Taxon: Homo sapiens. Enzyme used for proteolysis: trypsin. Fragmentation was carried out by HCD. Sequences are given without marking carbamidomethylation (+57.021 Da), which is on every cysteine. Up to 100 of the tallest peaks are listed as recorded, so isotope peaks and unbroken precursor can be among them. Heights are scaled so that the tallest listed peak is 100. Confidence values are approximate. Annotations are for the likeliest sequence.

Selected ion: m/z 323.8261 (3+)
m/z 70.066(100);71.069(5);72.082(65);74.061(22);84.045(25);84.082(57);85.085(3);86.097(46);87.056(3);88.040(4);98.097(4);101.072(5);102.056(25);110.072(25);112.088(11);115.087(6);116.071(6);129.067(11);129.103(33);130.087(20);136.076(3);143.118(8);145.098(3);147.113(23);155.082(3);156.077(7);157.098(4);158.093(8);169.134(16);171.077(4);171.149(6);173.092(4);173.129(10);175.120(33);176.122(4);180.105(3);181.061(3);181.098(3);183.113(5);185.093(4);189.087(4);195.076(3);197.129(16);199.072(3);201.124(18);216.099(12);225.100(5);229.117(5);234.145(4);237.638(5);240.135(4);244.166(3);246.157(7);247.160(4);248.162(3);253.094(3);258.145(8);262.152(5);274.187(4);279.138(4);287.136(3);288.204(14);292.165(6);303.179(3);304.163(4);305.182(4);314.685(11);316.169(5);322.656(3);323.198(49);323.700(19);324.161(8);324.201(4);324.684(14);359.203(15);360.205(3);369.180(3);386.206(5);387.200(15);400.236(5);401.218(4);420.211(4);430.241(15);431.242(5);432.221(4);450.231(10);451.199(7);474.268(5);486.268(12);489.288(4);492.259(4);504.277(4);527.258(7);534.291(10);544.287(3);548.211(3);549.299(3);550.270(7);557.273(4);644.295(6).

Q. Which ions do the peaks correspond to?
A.
m/z 147.11: y1 +K
m/z 74.06: y1++
m/z 234.15: y2 +S
m/z 305.18: y3 +A
m/z 420.21: y4 +D
m/z 557.27: y5 +H
m/z 279.14: y5++
m/z 644.30: y6 +S
m/z 229.12: b2 +VE
m/z 550.27: b5 +PSH
m/z 129.10: y1-H2O
m/z 130.09: y1-NH3
m/z 201.12: a2
m/z 70.07: imm P
m/z 72.08: imm V
m/z 84.05: imm E-H2O
m/z 84.08: imm K-NH3
m/z 88.04: imm D
m/z 102.06: imm E
m/z 110.07: imm H
m/z 71.07: imm P isotope
m/z 85.09: imm K-NH3 isotope

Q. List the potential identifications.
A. VEPSHDASK
Confidence: 99%
Runners-up: none in contention

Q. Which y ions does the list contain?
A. y1, y2, y3, y4, y5 and y6.

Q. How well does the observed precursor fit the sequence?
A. The m/z calculates to 323.8261, so the error is +0.2 ppm.

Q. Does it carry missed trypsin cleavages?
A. None.